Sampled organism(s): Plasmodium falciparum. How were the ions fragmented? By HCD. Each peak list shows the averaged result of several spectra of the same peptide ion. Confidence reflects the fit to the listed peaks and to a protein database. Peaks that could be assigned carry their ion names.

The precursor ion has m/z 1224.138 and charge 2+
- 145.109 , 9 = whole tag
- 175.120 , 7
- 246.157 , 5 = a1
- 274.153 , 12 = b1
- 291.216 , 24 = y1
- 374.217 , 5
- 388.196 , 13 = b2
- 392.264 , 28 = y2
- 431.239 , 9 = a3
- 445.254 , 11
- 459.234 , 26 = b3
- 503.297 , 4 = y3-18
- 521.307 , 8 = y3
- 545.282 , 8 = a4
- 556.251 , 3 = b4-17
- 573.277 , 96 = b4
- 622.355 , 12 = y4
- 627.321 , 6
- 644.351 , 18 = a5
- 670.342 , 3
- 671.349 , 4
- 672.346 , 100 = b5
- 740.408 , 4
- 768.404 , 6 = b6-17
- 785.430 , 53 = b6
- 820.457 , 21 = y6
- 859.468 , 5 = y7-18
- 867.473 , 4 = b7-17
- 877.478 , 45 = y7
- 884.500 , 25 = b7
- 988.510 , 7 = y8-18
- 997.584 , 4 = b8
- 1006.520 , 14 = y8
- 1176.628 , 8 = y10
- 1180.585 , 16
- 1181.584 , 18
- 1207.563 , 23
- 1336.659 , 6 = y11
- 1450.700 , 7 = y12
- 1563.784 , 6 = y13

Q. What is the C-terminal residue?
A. Lysine (K).

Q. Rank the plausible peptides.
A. (+144.10)-ENANVIVLNC(+57.02)GLEGPTTETK(+144.10)
Reliability: 99%